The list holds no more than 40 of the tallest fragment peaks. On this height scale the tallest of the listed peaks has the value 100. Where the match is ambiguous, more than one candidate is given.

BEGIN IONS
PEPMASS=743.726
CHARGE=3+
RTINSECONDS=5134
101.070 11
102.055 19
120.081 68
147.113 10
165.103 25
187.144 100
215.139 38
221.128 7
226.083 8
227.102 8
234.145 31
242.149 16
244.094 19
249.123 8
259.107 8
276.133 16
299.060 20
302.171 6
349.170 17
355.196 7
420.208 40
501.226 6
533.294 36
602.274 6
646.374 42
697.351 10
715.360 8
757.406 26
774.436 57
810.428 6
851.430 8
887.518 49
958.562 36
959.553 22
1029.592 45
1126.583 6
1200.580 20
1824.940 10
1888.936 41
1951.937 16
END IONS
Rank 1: TLSAGGDILENEAAIQILADSK 0.99
Modifications: none
Chemical formula: C95H161N25O36
Calculated monoisotopic mass: 2228.1536 Da
Share of listed intensity explained: 71%
Bond coverage: 14 of 21
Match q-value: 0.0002
Protein match: Dynein heavy chain at 62B (Dhc62B, Q7KVA7)
Residues: 3090-3111
Observed mass: 2228.156 Da
Stretches of unproven order: T1-L2, A4-D7, L9-E12
What each peak is:
* 147.113 = y1
* 234.145 = y2
* 349.170 = y3
* 420.208 = y4
* 533.294 = y5
* 646.374 = y6
* 774.436 = y7
* 887.518 = y8
* 958.562 = y9
* 1029.592 = y10
* 215.139 = b2
* 302.171 = b3
* 602.274 = b7
* 715.360 = b8
* 1200.580 = b12
* 757.406 = y7-NH3
* 355.196 = b4-H2O
* 697.351 = b8-H2O
* 810.428 = b9-H2O
* 187.144 = a2
* 226.083 = int. EN-H2O
* 242.149 = int. IQ
* 244.094 = int. EN
* 101.070 = Imm-Q
* 102.055 = Imm-E

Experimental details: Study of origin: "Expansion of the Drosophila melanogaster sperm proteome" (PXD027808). The sample under study is from Drosophila melanogaster. Conditions of this sample: strain: w1118; material: sperm from seminal vesicles; time: 7 days old; medium: cornmeal medium. Enzyme used for proteolysis: trypsin. The mass spectrometer used for acquisition was Q Exactive.